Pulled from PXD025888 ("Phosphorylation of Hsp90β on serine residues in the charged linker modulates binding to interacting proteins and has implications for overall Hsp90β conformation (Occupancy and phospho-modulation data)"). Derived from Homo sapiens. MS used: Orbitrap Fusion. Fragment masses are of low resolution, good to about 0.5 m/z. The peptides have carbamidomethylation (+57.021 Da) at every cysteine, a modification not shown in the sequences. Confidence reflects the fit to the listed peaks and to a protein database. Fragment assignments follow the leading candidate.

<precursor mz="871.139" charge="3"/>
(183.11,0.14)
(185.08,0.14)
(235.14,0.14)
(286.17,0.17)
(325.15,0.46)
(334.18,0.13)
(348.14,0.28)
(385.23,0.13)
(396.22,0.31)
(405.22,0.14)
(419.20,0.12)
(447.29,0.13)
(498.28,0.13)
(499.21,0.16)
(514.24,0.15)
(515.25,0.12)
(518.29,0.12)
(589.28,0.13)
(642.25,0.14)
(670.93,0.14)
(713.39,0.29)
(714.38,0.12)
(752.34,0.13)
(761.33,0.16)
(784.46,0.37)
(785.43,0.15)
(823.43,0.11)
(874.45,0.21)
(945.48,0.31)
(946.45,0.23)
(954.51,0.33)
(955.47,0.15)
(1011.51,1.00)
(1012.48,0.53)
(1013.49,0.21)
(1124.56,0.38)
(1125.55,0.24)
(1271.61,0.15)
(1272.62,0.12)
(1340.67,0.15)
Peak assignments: y2 +MK[Label:13C(6)15N(2)] at 286.17, y3 +V at 385.23, y4 +E at 514.24, y5 +Q at 642.25, y6 +A at 713.39, y7 +A at 784.46, y9 +GL at 954.51, y10 +G at 1011.51, y11 +I at 1124.56, y12 +F at 1271.61, b2 +LA at 185.08, b3 +Y at 348.14, b4 +V at 447.29, b5 +A at 518.29, b6 +A at 589.28, b8 +GD at 761.33, b9 +L at 874.45, b10 +A at 945.48, b14 at 1340.67, b14^2 at 670.93, a4 at 419.20, y6 isotope at 714.38, b10 isotope at 946.45, y9 isotope at 955.47, y10 isotope at 1012.48, y11 isotope at 1125.55, y12 isotope at 1272.62
First choice: LAYVAAGDLAPINAFIGGLAAQEVMK[Label:13C(6)15N(2)]
Reliability: 99%
Modified residues: a heavy SILAC label on K26
Molecular formula: C113[13C]6H191N27[15N]2O34S
Bonds covered: 18 of 25
Measured neutral mass: 2610.395 Da
Residues the ladder does not order: L1-A2, G7-D8, P11-A14, G18-L19, M25-K26